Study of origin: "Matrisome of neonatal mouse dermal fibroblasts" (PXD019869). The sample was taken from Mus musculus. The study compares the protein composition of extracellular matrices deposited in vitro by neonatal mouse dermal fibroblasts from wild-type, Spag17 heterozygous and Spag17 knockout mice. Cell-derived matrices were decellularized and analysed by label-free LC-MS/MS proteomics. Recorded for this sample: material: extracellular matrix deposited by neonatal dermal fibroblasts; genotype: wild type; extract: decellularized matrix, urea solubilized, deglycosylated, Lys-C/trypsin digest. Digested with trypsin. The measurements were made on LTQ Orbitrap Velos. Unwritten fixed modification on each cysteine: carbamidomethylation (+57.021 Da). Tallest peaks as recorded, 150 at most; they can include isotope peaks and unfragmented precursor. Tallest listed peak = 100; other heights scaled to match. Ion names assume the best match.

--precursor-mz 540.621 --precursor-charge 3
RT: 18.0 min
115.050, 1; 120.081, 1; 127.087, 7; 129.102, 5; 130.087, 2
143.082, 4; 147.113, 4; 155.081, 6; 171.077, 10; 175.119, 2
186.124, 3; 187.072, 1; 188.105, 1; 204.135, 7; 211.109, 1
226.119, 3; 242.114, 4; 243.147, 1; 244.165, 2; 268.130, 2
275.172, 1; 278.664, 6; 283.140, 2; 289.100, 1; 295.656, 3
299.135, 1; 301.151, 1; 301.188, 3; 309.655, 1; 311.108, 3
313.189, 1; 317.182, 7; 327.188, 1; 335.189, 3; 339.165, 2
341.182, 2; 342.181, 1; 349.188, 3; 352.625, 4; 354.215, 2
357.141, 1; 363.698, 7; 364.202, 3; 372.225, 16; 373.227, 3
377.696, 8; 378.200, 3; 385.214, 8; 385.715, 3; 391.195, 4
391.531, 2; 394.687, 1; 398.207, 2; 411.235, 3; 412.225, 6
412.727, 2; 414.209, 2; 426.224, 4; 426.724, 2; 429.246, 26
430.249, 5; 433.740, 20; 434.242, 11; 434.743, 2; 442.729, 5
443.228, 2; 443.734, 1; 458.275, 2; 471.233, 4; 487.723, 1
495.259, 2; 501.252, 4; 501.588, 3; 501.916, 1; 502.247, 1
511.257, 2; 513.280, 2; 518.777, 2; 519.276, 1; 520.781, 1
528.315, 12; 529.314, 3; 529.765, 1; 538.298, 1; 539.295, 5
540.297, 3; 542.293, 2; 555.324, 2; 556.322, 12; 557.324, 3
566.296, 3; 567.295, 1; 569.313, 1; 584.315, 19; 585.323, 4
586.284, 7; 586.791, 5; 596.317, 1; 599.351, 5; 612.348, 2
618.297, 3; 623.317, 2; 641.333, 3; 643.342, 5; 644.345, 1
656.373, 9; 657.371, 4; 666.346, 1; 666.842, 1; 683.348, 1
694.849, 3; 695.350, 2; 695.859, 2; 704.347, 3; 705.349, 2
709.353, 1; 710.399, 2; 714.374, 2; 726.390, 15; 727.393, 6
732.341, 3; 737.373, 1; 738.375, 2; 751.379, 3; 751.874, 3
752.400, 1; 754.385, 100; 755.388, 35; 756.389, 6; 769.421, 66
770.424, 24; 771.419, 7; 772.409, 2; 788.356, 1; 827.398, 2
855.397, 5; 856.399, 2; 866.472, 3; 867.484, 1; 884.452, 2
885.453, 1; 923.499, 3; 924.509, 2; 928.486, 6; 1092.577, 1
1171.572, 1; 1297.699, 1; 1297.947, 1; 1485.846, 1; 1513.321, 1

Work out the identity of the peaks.
754.385	b8
769.421	y9
755.388	b8 iso1
429.246	y5
770.424	y9 iso1
433.740	y10++
584.315	b6
372.225	y4
726.390	a8
528.315	y6
556.322	a6
434.242	y10++ iso1
171.077	P[Oxidation]G internal
656.373	y8
377.696	b8++
385.214	y9++
204.135	y2
127.087	GP-CO internal
756.389	b8 iso2
727.393	a8 iso1
155.081	GP internal
430.249	y5 iso1
129.102	y1-H2O
599.351	y7
585.323	b6 iso1
147.113	y1
143.082	P[Oxidation]G-CO internal
426.224	b9++
242.114	P[Oxidation]GA internal
657.371	y8 iso1
471.233	b5
385.715	y9++ iso1
923.499	y11
373.227	y4 iso1
866.472	y10
226.119	GPA internal
529.314	y6 iso1
557.324	a6 iso1
349.188	b7++
378.200	b8++ iso1
186.124	y2-H2O
414.209	b4
268.130	P[Oxidation]GP internal
518.777	y12++
130.087	y1-NH3
511.257	b11++
398.207	P[Oxidation]GAVG internal
339.165	PP[Oxidation]GA internal
495.259	PP[Oxidation]GAVG internal
283.140	GPAG internal
354.215	y4-H2O
426.724	b9++ iso1
434.743	y10++ iso2
924.509	y11 iso1
341.182	GLP[Oxidation]G internal
519.276	y12++ iso1
275.172	y3
752.400	y9-NH3
211.109	PP[Oxidation] internal
502.247	b11-H2O++
187.072	GE internal
737.373	b17++

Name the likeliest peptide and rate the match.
{"AGERGLP[Oxidation]GPP[Oxidation]GAVGPAGK": "very likely"}

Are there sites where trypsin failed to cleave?
The enzyme failed to cut after R4, giving a count of 1.

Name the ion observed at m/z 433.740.
The ion y10++ gives the peak at m/z 433.740; it corresponds to the last 10 residues (PPGAVGPAGK), charge 2+.